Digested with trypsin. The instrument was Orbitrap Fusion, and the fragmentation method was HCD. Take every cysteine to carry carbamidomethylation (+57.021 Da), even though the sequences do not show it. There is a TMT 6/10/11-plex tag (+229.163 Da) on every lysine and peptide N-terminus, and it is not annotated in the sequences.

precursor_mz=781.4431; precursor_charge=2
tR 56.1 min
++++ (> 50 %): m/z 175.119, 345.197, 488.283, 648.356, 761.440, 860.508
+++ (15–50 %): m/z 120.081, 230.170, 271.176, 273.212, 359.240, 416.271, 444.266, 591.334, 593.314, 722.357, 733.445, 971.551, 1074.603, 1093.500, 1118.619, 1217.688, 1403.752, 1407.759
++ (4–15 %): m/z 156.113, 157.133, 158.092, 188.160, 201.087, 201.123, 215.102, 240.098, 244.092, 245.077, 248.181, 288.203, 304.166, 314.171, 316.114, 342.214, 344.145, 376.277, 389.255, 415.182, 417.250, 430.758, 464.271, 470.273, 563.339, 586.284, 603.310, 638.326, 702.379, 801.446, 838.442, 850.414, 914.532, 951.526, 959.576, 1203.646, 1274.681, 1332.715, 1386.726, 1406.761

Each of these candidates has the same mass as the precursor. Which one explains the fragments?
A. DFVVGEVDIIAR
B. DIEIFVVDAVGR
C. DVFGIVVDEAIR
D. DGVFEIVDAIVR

DVFGIVVDEAIR, option C. Compare the matched b and y ions: 7 for A, 4 for B, 21 for C and 5 for D.

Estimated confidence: 0.99
Ions assigned: imm(F) at 120.081, y1-NH3 at 158.092, y1 at 175.119, int. EA at 201.087, int. VD at 215.102, tag ion at 230.170, int. DE at 245.077, y2-NH3 at 271.176, y2 at 288.203, int. VFG at 304.166, int. VVD at 314.171, int. DEA at 316.114, y3-NH3 at 342.214, int. VDE at 344.145, b1 at 345.197, y3 at 359.240, int. VDEA at 415.182, a2 at 416.271, int. VFGI at 417.250, b2 at 444.266, y4-H2O at 470.273, y4 at 488.283, a3 at 563.339, y5-NH3 at 586.284, b3 at 591.334, y5 at 603.310, b4 at 648.356, y6 at 702.379, a5 at 733.445, b5 at 761.440, y7 at 801.446, b6 at 860.508, y8 at 914.532, b7 at 959.576, y9 at 971.551, b8 at 1074.603, y10 at 1118.619, b9 at 1203.646, y11 at 1217.688, b10 at 1274.681
Probable second peptide in the scan: YAEEQQDLALLSISTFQR (3+, m/z 781.08): b2 at 464.271, b3 at 593.314, y5 at 638.326, b4 at 722.357, y7 at 838.442, b5 at 850.414, y8 at 951.526, b7 at 1093.500